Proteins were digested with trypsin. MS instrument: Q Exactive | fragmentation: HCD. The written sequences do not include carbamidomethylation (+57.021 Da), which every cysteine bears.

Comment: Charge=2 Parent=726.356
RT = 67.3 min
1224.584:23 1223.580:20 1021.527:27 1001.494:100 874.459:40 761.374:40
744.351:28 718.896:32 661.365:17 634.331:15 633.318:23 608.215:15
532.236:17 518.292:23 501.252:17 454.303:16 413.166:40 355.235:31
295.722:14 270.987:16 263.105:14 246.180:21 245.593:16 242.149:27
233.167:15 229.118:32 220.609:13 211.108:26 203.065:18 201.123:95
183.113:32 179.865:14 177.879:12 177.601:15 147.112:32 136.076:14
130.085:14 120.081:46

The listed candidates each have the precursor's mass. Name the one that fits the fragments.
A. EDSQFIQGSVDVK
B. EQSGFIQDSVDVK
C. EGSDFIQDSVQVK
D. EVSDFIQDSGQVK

D, i.e. EVSDFIQDSGQVK.

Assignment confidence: very high
Fragment annotation:
imm F: 120.081
y1-17: 130.085
y1: 147.112
a2: 201.123
internal SD: 203.065
b2-18: 211.108
b2: 229.118
internal IQ: 242.149
y2: 246.180
b4-18: 413.166
y5: 518.292
y6: 633.318
y7-17: 744.351
y7: 761.374
y8: 874.459
y9: 1021.527
y11: 1223.580
y11 13C: 1224.584